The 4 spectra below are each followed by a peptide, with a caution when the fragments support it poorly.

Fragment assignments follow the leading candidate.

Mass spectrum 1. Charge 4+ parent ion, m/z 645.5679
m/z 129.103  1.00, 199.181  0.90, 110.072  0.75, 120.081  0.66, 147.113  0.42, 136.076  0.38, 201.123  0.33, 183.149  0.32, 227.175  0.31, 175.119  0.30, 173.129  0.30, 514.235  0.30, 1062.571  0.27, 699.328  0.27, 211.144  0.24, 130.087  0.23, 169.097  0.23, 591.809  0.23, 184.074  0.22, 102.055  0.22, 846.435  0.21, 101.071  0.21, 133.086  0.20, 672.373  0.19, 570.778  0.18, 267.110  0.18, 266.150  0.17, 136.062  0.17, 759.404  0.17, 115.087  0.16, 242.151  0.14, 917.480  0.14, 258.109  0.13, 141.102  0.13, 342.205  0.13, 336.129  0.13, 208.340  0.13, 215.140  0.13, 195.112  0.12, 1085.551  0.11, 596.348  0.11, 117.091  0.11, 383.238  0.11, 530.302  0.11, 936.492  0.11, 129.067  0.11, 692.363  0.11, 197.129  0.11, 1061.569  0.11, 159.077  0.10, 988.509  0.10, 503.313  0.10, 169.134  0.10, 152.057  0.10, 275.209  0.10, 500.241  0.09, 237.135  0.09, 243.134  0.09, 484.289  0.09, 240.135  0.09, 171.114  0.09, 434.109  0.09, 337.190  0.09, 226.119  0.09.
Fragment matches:
147.113: y1
383.238: y3
484.289: y4
672.373: y6
759.404: y7
846.435: y8
917.480: y9
988.509: y10
591.809: y12++
267.110: b2
434.109: b3
514.235: b9++
570.778: b10++
699.328: b12++
129.103: y1-H2O
130.087: y1-NH3
336.129: b3-H3PO4
240.135: int PAA
266.150: int PPA
337.190: int PPAA
101.071: imm(Q)
102.055: imm(E)
110.072: imm(H)
Best match: HES[Phospho]PSKAPIIQEPPAASSSTTHVK
Confidence in the match: 0.98
Mass error: -0.1 ppm
Explained intensity: 41%
From protein: Inner centromere protein ARK-binding domain-containing protein (NCU05211, Q7S9C3)
Organism: Neurospora crassa
Measured neutral mass: 2578.242 Da
Residues whose order the peaks leave open: H1-E2, P4-I9, Q11-E12, S19-T20, H22-V23

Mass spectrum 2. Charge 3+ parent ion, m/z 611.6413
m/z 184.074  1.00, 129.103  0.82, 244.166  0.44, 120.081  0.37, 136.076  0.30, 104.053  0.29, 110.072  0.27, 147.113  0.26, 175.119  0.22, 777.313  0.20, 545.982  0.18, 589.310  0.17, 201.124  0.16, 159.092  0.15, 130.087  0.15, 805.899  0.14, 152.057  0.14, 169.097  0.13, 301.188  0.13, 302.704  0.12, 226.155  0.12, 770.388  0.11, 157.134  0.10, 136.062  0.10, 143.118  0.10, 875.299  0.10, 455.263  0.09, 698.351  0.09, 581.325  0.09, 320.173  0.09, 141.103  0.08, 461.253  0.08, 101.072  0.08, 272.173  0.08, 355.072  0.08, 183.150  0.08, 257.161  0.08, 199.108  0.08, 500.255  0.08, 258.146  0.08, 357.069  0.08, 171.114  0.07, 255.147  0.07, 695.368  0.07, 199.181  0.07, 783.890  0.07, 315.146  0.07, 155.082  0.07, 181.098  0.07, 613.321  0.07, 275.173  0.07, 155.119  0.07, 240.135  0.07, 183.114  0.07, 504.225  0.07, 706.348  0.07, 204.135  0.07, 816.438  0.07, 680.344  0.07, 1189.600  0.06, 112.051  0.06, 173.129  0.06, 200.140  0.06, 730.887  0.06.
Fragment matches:
147.113: y1
275.173: y2
461.253: y3
589.310: y5
816.438: y8
500.255: b5
698.351: b7
129.103: y1-H2O
130.087: y1-NH3
257.161: y2-H2O
258.146: y2-NH3
680.344: b7-H2O
101.072: imm(Q)
104.053: imm(M)
159.092: imm(W)
Best match: MPALSPTMTSGGIGAWQK
Confidence in the match: 0.90
Mass error: +3.3 ppm
Explained intensity: 28%
From protein: Dihydrolipoyllysine-residue acetyltransferase component of pyruvate dehydrogenase complex, mitochondrial (mrp-3, P20285)
Organism: Neurospora crassa
Measured neutral mass: 1831.902 Da
Residues whose order the peaks leave open: M1-S5, P6-T7, M8-S10, G11-I13, G14-A15

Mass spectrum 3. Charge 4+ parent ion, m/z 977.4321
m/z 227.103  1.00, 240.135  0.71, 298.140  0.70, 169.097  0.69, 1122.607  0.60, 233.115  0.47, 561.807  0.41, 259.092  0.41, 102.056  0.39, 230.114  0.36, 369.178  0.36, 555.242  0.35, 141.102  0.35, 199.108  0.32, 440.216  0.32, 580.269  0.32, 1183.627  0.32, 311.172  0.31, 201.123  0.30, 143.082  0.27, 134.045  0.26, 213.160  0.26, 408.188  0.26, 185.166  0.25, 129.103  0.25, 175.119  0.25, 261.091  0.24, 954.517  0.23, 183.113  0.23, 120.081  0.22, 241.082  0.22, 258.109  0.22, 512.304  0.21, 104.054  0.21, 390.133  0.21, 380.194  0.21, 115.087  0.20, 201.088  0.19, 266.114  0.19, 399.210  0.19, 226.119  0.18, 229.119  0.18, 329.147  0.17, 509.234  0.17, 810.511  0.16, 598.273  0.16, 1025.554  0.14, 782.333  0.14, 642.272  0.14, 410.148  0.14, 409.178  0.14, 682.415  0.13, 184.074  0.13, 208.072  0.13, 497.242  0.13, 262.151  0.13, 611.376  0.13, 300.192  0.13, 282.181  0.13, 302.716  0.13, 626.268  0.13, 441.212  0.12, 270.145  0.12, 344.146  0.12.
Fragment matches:
134.045: y1
233.115: y2
213.160: b2
300.192: b3
810.511: b8
1183.627: b11
344.146: y3-H2O
282.181: b3-H2O
185.166: a2
102.056: imm(E)
104.054: imm(M)
Best match: LVSLGLNLDEEPEAAADAPAAAEGTPAAETGDS[Phospho]AMEEVD
Confidence in the match: 0.40
Runners-up: LVSLGLNLDEEPEAAADAPAAAEGTPAAET[Phospho]GDSAMEEVD (confidence 0.15); LVSLGLNLDEEPEAAADAPAAAEGT[Phospho]PAAETGDSAMEEVD (confidence 0.05)
The fragments leave the site open.
Measured neutral mass: 3905.699 Da

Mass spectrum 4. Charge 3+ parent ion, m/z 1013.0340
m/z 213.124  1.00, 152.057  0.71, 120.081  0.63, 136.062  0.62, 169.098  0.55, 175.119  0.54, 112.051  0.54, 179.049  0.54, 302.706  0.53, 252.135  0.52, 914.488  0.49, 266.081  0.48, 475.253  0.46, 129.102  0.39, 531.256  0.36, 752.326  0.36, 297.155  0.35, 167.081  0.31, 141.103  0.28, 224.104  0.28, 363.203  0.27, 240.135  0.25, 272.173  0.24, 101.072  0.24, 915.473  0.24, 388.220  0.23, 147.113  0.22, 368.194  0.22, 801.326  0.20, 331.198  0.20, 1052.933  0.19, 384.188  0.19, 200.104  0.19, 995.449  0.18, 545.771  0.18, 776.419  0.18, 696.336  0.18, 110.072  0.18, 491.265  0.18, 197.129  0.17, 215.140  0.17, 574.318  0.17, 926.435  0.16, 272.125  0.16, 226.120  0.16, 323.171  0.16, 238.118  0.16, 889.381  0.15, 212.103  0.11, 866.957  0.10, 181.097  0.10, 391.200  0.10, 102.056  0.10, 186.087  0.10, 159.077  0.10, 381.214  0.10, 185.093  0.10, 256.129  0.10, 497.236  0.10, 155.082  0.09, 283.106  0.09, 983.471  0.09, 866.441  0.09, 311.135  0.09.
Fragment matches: none made
Best match: none found
Measured neutral mass: 3036.080 Da

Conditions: Organism: Neurospora crassa. For digestion, trypsin was used. Spectra from Q Exactive.